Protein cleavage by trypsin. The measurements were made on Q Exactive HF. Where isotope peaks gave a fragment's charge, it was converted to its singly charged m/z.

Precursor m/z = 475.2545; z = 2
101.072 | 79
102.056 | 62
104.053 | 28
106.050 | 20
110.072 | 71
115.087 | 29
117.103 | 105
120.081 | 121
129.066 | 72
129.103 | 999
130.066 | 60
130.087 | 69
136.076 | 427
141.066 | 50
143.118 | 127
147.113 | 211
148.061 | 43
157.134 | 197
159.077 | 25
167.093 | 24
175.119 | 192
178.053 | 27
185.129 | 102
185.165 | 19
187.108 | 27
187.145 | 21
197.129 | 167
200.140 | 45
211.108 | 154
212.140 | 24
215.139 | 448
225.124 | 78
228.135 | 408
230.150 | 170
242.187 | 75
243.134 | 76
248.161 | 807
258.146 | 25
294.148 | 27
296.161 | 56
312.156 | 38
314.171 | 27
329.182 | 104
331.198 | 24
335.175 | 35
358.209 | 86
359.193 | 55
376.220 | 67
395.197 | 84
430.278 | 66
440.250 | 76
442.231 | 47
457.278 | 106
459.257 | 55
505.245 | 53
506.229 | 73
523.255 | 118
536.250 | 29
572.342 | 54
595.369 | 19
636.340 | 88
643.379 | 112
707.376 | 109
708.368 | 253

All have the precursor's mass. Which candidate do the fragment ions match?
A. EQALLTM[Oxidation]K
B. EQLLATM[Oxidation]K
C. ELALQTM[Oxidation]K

C.

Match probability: 99%
Annotated peaks: [(101.072, "Imm-Q"), (102.056, "a1"), (104.053, "Imm-M"), (129.103, "y1-H2O"), (130.087, "y1-NH3"), (147.113, "y1"), (215.139, "a2"), (225.124, "b2-H2O"), (230.150, "y2-CH4SO"), (243.134, "b2"), (294.148, "y2"), (296.161, "b3-H2O"), (314.171, "b3"), (331.198, "y3-CH4SO"), (395.197, "y3"), (459.257, "y4-CH4SO"), (505.245, "y4-H2O"), (506.229, "y4-NH3"), (523.255, "y4"), (572.342, "y5-CH4SO"), (636.340, "y5"), (643.379, "y6-CH4SO"), (707.376, "y6")]